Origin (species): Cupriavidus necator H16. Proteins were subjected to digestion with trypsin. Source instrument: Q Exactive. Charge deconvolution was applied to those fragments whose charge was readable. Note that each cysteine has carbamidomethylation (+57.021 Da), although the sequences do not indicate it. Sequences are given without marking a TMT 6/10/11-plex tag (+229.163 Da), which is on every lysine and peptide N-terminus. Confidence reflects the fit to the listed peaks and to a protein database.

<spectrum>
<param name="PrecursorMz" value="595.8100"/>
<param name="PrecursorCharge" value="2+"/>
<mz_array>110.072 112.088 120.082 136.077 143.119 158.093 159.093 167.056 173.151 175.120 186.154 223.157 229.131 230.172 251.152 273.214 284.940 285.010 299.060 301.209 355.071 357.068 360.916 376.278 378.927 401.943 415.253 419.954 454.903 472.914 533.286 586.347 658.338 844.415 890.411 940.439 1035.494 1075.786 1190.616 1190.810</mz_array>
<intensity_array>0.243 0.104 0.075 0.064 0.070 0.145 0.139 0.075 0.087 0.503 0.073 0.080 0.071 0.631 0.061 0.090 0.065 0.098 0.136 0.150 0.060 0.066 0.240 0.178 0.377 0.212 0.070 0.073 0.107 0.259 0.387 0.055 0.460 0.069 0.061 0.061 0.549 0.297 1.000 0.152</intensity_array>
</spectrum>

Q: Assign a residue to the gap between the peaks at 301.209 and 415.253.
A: Gap of 114.044 observed, consistent with residue mass 114.043 for asparagine (N).

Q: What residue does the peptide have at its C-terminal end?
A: Arginine, written R.

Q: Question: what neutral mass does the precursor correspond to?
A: 1189.605 Da, calculated as (m/z − 1.00728) × 2.

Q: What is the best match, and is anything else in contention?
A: ANAGDWTAR
Reliability: confident, 99%
Competing matches: none found

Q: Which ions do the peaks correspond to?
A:
112.088,immonium R-NH3
158.093,y1-NH3
159.093,immonium W
175.120,y1
229.131,y2-NH3
230.172,tag ion
273.214,a1
301.209,b1
415.253,b2
533.286,y4
658.338,b5
844.415,b6
890.411,y8
1190.616,parent

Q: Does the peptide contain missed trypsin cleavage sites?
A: Missed sites: 0.

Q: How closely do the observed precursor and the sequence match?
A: Calculated m/z 595.8094 implies an error of +1.0 ppm.

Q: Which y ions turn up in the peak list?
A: y1, y4 and y8.